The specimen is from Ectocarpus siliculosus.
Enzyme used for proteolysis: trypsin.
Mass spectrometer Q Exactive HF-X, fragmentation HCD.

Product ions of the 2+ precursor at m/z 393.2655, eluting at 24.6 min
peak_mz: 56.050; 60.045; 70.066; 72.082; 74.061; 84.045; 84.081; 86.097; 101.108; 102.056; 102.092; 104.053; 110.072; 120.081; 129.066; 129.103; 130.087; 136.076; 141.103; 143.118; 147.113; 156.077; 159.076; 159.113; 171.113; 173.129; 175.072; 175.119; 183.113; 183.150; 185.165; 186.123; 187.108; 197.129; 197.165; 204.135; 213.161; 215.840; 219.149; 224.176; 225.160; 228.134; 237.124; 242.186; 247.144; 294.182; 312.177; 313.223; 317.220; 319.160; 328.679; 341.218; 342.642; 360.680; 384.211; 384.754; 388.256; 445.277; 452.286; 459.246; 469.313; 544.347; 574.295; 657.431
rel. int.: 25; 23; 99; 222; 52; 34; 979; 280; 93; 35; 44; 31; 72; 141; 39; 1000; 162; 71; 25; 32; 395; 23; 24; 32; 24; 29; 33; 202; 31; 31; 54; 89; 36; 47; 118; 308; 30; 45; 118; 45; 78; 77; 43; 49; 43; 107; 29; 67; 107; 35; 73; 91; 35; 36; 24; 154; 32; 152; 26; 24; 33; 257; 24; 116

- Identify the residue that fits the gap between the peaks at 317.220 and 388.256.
  Gap: 71.036 | Match: alanine (A) | Residue mass: 71.037

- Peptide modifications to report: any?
  No modification to report.

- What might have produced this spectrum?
  1. KLVGAIGK | firm, 99%

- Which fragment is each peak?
  147.113 (y(1)) | 204.135 (y(2)) | 317.220 (y(3)) | 388.256 (y(4)) | 445.277 (y(5)) | 544.347 (y(6)) | 657.431 (y(7)) | 242.186 (b(2)) | 469.313 (b(5)) | 129.103 (y(1)-H2O) | 130.087 (y(1)-NH3) | 186.123 (y(2)-H2O) | 187.108 (y(2)-NH3) | 224.176 (b(2)-H2O) | 225.160 (b(2)-NH3) | 452.286 (b(5)-NH3) | 101.108 (a(1)) | 384.754 (prec-NH3++) | 228.134 (internal VGA) | 341.218 (internal LVGA) | 72.082 (V immonium) | 84.081 (K-NH3 immonium) | 86.097 (L/I immonium)

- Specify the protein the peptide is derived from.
  DUF1995 domain-containing protein (Esi_0071_0071, D7G642), residues 136 to 143.